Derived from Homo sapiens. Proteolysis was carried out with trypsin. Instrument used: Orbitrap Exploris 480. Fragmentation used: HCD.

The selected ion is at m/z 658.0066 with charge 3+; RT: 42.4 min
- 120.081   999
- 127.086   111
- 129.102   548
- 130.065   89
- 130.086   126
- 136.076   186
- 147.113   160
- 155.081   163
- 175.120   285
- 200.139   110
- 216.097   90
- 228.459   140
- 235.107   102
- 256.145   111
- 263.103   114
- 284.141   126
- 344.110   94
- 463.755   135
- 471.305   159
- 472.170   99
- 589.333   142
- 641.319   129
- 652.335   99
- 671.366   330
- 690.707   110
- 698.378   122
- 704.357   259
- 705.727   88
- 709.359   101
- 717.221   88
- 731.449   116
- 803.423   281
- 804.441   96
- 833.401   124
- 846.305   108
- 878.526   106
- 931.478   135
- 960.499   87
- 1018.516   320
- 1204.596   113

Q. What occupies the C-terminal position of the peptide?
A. The residue is arginine (R).

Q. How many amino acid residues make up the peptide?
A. Residues: 17.

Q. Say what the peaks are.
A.
175.120	y1+
589.333	y5+
704.357	y6+
803.423	y7+
931.478	y8+
1018.516	y9+
1204.596	y10+
671.366	b6+
652.335	parent-NH3+++

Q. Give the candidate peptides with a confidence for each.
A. MRAPSKPWSQVDEATIR
Estimated confidence: 0.99

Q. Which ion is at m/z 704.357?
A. The annotation at m/z 704.357 is y6+, which stands for the last 6 residues (DEATIR), charge 1+.